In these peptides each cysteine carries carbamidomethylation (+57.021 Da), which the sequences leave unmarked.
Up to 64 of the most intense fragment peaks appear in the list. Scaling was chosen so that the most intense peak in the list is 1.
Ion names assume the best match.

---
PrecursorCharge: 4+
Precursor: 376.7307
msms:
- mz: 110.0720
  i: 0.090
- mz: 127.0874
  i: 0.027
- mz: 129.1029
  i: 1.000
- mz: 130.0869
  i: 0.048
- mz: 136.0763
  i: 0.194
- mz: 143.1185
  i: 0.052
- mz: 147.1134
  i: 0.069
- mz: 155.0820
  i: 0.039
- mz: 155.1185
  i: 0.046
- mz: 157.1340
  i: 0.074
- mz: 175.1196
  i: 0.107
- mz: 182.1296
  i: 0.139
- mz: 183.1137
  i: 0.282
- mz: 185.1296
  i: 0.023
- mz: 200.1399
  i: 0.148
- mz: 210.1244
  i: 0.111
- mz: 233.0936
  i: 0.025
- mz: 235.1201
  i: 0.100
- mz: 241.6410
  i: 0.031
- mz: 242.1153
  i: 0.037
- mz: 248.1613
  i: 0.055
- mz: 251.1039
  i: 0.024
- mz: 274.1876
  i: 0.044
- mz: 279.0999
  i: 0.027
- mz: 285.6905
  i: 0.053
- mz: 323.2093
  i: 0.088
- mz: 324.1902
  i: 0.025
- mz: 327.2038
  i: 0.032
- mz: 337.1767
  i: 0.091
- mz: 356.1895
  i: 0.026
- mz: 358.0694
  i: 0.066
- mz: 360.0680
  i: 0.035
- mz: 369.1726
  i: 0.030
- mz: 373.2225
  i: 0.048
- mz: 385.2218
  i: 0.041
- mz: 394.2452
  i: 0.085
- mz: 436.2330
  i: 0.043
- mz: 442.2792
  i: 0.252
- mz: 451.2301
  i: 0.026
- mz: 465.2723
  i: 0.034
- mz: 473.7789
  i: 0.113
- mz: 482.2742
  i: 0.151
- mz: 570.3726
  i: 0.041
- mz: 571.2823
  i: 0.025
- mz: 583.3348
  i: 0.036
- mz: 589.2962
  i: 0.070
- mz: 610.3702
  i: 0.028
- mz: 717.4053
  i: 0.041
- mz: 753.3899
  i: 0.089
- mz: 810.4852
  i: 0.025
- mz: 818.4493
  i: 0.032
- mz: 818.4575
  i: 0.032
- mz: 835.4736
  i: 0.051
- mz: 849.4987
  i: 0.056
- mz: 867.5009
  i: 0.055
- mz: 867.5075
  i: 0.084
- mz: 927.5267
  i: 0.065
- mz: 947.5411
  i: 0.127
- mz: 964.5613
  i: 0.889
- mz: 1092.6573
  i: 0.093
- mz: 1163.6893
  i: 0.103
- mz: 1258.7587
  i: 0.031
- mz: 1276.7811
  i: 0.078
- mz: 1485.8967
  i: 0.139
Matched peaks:
  147.1134 y1 +K
  248.1613 y2 +T
  385.2218 y3 +H
  482.2742 y4 +P
  241.6410 y4²⁺
  610.3702 y5 +K
  810.4852 y7 +SI
  867.5075 y8 +G
  964.5613 y9 +P
  1092.6573 y10 +K
  1163.6893 y11 +A
  1276.7811 y12 +L
  129.1029 y1-H2O
  130.0869 y1-NH3
  849.4987 y8-H2O
  947.5411 y9-NH3
  473.7789 y9-H2O²⁺
  1258.7587 y12-H2O
  210.1244 b2-H2O
  323.2093 b3-H2O
  324.1902 b3-NH3
  394.2452 b4-H2O
  200.1399 a2
  127.0874 PG-CO internal
  155.0820 PG internal
  157.1340 LA-CO internal
  185.1296 LA internal
  235.1201 PH internal
  242.1153 PGS internal
  110.0720 immonium H
Proposed peptide: QVLAKPGSIKPHTK 0.99
Modifications: none
Calculated mass: 1502.8933 Da
Intensity explained: 62%
Backbone bonds with an ion: 11 of 13
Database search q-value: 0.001

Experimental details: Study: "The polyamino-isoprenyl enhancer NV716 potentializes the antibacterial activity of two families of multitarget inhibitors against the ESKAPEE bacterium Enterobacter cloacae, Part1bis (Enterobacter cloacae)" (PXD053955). Source species: Enterobacter cloacae. Proteins were proteolysed with trypsin. Mass spectrometer used: Q Exactive Plus. Processing: isotope clusters collapsed and converted to charge 1; other peaks left as measured.